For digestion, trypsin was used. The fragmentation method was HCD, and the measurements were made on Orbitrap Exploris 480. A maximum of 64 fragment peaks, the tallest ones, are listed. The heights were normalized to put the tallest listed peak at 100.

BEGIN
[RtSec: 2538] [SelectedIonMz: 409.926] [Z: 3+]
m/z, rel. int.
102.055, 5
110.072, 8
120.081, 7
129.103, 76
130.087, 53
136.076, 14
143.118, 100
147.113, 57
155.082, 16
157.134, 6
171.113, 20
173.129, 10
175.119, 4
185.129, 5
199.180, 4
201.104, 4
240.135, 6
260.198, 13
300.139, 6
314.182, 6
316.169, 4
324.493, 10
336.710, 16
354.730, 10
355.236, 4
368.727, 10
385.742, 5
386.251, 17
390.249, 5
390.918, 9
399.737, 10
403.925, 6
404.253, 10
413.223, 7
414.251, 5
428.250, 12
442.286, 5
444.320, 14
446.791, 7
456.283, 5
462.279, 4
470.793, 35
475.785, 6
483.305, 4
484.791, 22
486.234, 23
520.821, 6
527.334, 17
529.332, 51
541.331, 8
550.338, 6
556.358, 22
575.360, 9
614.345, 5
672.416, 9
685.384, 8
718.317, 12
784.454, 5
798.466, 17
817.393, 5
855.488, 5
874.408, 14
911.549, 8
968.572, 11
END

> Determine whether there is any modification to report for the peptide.
The answer is no.

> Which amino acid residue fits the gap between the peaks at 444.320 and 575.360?
The two peaks differ by 131.040; this matches methionine (M), residue mass 131.040.

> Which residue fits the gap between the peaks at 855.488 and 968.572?
The peaks are 113.084 apart, matching leucine or isoleucine (L/I) with residue mass 113.084.

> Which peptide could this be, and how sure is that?
GLTRKPMALIK (prob. 0.99)

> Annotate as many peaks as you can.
[(147.113, "y1"), (260.198, "y2"), (444.320, "y4"), (575.360, "y5"), (672.416, "y6"), (336.710, "y6++"), (529.332, "y9++"), (390.918, "y10+++"), (171.113, "b2"), (556.358, "b5"), (784.454, "b7"), (855.488, "b8"), (428.250, "b8++"), (968.572, "b9"), (484.791, "b9++"), (541.331, "b10++"), (129.103, "y1-H2O"), (130.087, "y1-NH3"), (520.821, "y9-NH3++"), (475.785, "b9-H2O++"), (143.118, "a2"), (403.925, "parent-H2O+++"), (404.253, "parent-NH3+++"), (157.134, "internal AL-CO"), (185.129, "internal AL"), (300.139, "internal PMA"), (316.169, "internal MAL"), (386.251, "internal TRK"), (413.223, "internal PMAL"), (483.305, "internal TRKP")]